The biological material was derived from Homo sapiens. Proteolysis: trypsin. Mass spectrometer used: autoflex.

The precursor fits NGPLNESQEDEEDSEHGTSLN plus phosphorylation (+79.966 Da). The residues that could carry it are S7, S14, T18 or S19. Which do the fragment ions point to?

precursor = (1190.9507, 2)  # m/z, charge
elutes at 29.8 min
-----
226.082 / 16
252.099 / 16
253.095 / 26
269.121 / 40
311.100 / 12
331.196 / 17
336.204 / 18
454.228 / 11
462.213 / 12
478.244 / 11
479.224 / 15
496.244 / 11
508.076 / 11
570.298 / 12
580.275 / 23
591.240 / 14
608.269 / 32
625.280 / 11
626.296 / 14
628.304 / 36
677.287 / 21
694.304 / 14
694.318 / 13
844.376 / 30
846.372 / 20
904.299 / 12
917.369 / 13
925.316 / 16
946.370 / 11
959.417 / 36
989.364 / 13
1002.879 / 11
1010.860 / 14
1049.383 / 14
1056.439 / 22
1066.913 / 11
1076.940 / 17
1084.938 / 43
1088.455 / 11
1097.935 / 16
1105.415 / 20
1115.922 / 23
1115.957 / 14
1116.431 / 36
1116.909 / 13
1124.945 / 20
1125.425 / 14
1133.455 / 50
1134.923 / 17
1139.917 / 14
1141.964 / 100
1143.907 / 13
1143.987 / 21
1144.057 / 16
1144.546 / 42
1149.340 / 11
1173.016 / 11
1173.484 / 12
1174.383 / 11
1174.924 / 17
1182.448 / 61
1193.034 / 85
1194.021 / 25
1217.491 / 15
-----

Modification at S7 explains y(8) at 844.376, y(9) at 959.417 and y(11) at 1217.491; modification at S14 does not. y(6) at 628.304, y(8) at 844.376 and y(9) at 959.417 can be explained by S7 but not by T18. Supporting ion data: y(6) at 628.304, y(8) at 844.376 and y(9) at 959.417. Fit: S7, not S19. The modification is placed on S7, which gives NGPLNES[Phospho]QEDEEDSEHGTSLN.

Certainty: 0.99
Fragment annotation: 1141.964 (precursor-98^2), 1182.448 (precursor-17^2), 1084.938 (y(20)-98^2), 269.121 (b(3)), 1116.431 (b(20)-17^2), 628.304 (y(6)), 959.417 (y(9)), 608.269 (b(6)-17), 844.376 (y(8)), 1115.922 (b(20)-18^2), 1056.439 (y(19)-98^2), 1124.945 (b(20)^2), 1105.415 (y(19)^2), 252.099 (b(3)-17), 479.224 (b(5)-17), 1217.491 (y(11)), 1049.383 (b(9)), 1125.425 (y(20)-17^2), 694.318 (b(7)-98), 1088.455 (y(10)), 454.228 (int PLNE), 496.244 (b(5)), 478.244 (b(5)-18)